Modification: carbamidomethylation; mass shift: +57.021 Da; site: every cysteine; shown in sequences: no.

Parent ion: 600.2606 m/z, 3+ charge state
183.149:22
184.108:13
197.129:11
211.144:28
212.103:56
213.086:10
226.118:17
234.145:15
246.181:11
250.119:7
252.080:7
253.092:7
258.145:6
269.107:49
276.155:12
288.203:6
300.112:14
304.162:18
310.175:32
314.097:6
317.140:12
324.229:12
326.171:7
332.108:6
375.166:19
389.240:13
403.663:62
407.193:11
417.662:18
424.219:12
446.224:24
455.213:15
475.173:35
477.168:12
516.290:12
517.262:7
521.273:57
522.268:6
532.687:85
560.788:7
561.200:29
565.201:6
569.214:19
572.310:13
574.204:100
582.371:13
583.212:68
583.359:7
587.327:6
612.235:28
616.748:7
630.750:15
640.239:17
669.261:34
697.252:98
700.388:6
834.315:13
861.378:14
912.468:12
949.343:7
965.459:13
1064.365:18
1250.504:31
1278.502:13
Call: CRCYGHDDTLPNYK
Chance of being right: 0.99
Could also be: none found
Formula: C75H111N23O25S2; Calculated monoisotopic mass: 1797.7563 Da; Error: +2.0 ppm; Matched intensity: 66%; Source protein: Uncharacterized protein (LMXM_30_1670, E9B1W7); Residues: 45-58; Measured neutral mass: 1797.760 Da; Residues the ladder does not order: C1-R2, Y13-K14
Annotation:
183.15  internal LP-CO
184.11  internal PN-CO
211.14  internal LP
212.10  internal PN
253.09  internal HD
300.11  b2-NH3
310.18  y2
314.10  internal DDT-H2O
317.14  b2
332.11  internal DDT
375.17  internal PNY
407.19  y3-NH3
417.66  b6++
424.22  y3
475.17  b7++
477.17  b3
521.27  y4
532.69  b8++
574.20  b9-H2O++
583.21  b9++
612.24  a4
630.75  b10-H2O++
640.24  b4
669.26  a5
697.25  b5
834.32  b6
949.34  b7
965.46  y8
1064.37  b8
1250.50  a10
1278.50  b10

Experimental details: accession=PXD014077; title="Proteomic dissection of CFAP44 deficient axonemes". Sample origin: Leishmania mexicana MHOM/GT/2001/U1103. Sample details: strain: MHOM/GT/2001/U1103 Cas9 T7; material: flagellar skeletons (axonemes) of promastigotes; genotype: parental (Cas9 T7); extract: detergent- and salt-insoluble flagellar skeleton fraction. Enzyme: trypsin. The mass spectrometer used was Q Exactive, with HCD as the fragmentation method.